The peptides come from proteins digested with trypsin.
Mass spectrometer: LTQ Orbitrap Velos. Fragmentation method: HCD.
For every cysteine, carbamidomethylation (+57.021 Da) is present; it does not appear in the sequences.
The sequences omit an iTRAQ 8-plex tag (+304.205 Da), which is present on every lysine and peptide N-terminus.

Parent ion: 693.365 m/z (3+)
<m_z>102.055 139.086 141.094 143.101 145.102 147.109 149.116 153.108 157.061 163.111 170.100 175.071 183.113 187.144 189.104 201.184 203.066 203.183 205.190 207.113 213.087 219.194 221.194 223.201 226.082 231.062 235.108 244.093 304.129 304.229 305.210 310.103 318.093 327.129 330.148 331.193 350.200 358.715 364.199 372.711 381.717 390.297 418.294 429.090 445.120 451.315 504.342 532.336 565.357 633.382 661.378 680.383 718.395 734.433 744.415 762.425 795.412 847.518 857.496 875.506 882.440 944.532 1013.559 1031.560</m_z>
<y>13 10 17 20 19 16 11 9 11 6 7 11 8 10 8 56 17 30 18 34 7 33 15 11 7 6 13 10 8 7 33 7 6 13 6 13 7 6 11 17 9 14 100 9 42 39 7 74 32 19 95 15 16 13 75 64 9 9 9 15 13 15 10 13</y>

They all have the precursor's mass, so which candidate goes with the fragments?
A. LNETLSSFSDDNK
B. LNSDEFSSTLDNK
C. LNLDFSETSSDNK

LNETLSSFSDDNK, listed as A.

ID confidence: 0.99
Ion assignments:
- 102.06: immonium E
- 157.06: internal SS-H2O
- 175.07: internal SS
- 203.07: internal SD
- 207.11: internal SF-CO
- 226.08: internal NE-H2O
- 231.06: internal DD
- 235.11: internal SF
- 244.09: internal NE
- 305.21: whole tag
- 318.09: internal SDD
- 390.30: a1
- 418.29: b1
- 451.32: y1
- 504.34: a2
- 532.34: b2
- 565.36: y2
- 633.38: a3
- 661.38: b3
- 680.38: y3
- 734.43: a4
- 744.42: b4-H2O
- 762.43: b4
- 795.41: y4
- 847.52: a5
- 857.50: b5-H2O
- 875.51: b5
- 882.44: y5
- 944.53: b6-H2O
- 1031.56: b7-H2O